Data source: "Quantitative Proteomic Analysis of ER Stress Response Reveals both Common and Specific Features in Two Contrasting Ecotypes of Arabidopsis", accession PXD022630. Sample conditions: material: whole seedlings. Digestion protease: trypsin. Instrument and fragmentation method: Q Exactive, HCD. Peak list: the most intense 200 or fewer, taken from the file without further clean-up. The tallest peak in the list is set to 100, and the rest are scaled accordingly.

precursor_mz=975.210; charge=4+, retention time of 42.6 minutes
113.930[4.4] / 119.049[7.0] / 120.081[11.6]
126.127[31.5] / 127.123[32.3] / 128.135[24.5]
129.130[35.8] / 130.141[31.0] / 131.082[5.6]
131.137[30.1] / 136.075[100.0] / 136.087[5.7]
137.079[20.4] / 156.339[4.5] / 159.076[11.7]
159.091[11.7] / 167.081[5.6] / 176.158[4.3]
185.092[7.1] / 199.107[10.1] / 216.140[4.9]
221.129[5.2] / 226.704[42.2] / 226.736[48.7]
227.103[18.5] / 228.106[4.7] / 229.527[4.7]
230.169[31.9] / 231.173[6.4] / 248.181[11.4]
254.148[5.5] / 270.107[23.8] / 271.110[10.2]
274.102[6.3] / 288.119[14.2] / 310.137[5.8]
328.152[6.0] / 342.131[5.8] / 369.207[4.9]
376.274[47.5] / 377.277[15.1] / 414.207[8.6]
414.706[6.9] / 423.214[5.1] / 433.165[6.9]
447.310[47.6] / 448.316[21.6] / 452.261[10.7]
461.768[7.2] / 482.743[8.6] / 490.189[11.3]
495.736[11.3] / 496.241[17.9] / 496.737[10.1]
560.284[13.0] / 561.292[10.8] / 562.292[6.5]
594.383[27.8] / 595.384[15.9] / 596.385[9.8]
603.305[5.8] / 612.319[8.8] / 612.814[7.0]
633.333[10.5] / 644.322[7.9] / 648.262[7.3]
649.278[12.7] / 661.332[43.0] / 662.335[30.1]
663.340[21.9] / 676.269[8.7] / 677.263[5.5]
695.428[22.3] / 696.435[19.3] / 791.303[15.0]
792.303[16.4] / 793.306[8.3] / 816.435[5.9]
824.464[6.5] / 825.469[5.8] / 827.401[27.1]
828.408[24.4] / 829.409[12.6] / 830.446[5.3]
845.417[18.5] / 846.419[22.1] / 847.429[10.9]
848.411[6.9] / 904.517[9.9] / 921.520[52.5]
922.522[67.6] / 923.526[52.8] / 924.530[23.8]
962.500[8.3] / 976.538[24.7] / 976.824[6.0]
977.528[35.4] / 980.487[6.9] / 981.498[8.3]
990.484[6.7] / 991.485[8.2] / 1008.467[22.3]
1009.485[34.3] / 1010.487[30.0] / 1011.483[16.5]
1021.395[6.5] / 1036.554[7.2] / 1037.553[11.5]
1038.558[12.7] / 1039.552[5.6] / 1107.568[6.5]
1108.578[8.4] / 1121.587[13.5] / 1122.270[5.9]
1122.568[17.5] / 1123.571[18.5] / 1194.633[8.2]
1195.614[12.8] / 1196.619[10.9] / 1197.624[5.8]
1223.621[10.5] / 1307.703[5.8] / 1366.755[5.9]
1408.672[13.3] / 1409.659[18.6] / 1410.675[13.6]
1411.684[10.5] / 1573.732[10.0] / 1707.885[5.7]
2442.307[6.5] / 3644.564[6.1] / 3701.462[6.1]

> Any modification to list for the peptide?
Yes, it carries a TMT 6/10/11-plex tag on the N-terminus and a TMT 6/10/11-plex tag on K32.

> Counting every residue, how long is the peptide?
Number of residues: 32.

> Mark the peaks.
120.08 [immonium F] | 126.13 [reporter ion] | 127.12 [reporter ion] | 128.14 [reporter ion] | 129.13 [reporter ion] | 130.14 [reporter ion] | 131.14 [reporter ion] | 136.08 [immonium Y] | 137.08 [immonium Y iso1] | 159.09 [immonium W] | 230.17 [intact tag] | 231.17 [intact tag iso1] | 270.11 [int. PGD] | 271.11 [int. PGD iso1] | 274.10 [int. SAD] | 288.12 [int. TGE] | 310.14 [int. PET-H2O] | 328.15 [int. PET] | 342.13 [int. DPE] | 376.27 [y1] | 377.28 [y1 iso1] | 433.17 [int. YPGD] | 447.31 [y2] | 448.32 [y2 iso1] | 452.26 [y6-H2O²⁺] | 490.19 [int. PGDYG] | 560.28 [b3] | 562.29 [int. PSYLT] | 594.38 [y3] | 595.38 [y3 iso1] | 596.39 [y3 iso2] | 633.33 [a4] | 644.32 [b4-NH3] | 661.33 [b4] | 662.34 [b4 iso1] | 663.34 [b4 iso2] | 676.27 [int. PGDYGW] | 677.26 [int. PGDYGW iso1] | 695.43 [y4] | 696.44 [y4 iso1] | 824.46 [y5] | 825.47 [y5 iso1] | 827.40 [b6-H2O] | 828.41 [b6-H2O iso1] | 829.41 [b6-H2O iso2] | 845.42 [b6] | 921.52 [y6] | 980.49 [a7] | 981.50 [a7 iso1] | 990.48 [b7-H2O] | 991.49 [b7-H2O iso1] | 1008.47 [b7] | 1036.55 [y7] | 1107.57 [y8] | 1108.58 [y8 iso1] | 1121.59 [b8] | 1194.63 [y9] | 1307.70 [y10] | 1408.67 [b11] | 1409.66 [b11 iso1] | 1410.68 [b11 iso2] | 1411.68 [b11 iso3]

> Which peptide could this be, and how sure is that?
(+229.16)-SENTPSYLTGEYPGDYGWDTAGLSADPETFAK(+229.16)
Posterior probability: 0.99
Not ruled out: -

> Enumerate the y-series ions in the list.
y1, y2, y3, y4, y5, y6, y7, y8, y9 and y10.

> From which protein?
Chlorophyll a-b binding protein 2.4, chloroplastic (LHCB2.4, Q9XF87), residues 63 to 94 (shared; other genes: 7).

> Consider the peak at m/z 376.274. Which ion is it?
mz=376.274; ion=y1; description=the last residue (K), charge 1+

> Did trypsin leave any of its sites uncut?
None present.